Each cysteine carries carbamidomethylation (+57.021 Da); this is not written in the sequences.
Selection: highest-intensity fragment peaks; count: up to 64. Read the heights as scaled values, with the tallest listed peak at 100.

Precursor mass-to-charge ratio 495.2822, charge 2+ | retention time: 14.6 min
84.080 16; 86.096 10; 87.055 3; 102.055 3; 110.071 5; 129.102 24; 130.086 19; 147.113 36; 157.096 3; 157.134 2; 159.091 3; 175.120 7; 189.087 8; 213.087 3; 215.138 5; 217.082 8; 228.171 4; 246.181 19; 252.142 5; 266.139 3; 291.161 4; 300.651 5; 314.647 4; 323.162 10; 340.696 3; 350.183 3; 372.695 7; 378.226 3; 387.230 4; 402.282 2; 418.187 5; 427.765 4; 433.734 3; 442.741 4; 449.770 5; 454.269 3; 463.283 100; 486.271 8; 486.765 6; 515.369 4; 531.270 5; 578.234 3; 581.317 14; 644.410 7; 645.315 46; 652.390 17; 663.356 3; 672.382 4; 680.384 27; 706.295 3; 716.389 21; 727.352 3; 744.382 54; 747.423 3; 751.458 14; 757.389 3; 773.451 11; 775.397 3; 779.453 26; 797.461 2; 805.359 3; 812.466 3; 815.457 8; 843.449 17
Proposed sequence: RM(+15.99)NLNVVK
Conf.: 99%
Mods: oxidation on M2 | Chemical formula: C41H76N14O12S | Precursor error: +1.1 ppm | Bond coverage: 5 of 7 | Protein match: RNA recognition motif-containing protein (TGME49_236540, S8EZK4) | Measured neutral mass: 988.550 Da | Order not fixed by the main ion series: R1-N3
Interpreted peaks: parent-CH4SO++ (463.283), b6 (744.382), b5 (645.315), y1 (147.113), b6-CH4SO (680.384), b7-CH4SO (779.453), y1-H2O (129.102), a6 (716.389), y2 (246.181), y1-NH3 (130.086), b7 (843.449), imm K-NH3 (84.080), b5-CH4SO (581.317), b5++ (323.162), imm L/I (86.096), a7 (815.457), b6++ (372.695), parent-NH3++ (486.765), b3 (418.187), b4 (531.270), b5-NH3++ (314.647), y2-H2O (228.171), b4++ (266.139), b6-NH3 (727.352), imm N (87.055)

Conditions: Sample organism: Toxoplasma gondii ME49. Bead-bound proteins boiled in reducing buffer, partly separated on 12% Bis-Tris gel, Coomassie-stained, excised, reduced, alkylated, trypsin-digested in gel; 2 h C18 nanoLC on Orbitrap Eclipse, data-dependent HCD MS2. Proteins were cut into peptides with trypsin. Data acquired on Orbitrap Eclipse.